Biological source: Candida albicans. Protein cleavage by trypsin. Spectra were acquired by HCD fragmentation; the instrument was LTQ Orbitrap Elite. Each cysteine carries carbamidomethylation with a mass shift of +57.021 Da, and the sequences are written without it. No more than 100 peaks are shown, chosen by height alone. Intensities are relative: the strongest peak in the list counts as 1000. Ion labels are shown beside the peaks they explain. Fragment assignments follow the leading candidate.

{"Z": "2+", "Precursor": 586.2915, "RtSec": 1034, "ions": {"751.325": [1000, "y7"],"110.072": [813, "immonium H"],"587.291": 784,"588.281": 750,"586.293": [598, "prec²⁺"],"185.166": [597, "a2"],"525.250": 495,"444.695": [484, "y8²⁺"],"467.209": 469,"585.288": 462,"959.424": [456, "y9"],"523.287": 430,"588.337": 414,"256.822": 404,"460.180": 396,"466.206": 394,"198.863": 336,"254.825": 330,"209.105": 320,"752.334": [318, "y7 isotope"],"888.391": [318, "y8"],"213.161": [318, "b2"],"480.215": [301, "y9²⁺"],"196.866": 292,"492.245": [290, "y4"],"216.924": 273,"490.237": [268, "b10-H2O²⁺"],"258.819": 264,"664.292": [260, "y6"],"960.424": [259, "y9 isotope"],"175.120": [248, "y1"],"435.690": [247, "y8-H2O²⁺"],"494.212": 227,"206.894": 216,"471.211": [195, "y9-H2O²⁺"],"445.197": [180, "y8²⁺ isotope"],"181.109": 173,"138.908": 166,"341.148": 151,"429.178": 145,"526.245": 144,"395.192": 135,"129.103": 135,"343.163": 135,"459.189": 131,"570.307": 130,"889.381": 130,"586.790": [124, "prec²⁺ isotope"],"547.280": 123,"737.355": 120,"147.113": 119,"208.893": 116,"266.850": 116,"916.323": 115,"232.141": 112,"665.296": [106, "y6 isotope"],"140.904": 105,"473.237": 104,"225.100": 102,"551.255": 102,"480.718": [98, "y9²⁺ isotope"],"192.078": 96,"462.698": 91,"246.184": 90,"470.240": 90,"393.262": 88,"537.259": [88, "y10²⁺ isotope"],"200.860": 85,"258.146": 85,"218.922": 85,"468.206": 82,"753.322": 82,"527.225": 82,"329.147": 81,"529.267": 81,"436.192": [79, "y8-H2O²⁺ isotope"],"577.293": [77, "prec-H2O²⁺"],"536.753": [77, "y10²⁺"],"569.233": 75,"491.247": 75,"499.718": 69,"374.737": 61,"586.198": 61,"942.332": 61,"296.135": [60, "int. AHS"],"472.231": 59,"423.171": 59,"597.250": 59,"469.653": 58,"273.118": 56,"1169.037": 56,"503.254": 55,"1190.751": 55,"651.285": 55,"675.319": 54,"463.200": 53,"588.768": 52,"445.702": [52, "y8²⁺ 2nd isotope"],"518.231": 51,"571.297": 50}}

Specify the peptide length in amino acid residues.
Length: 11 residues.

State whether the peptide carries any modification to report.
No, nothing to report.

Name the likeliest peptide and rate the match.
VIAHSGDSTER
ID confidence: very strong
Also possible: none in contention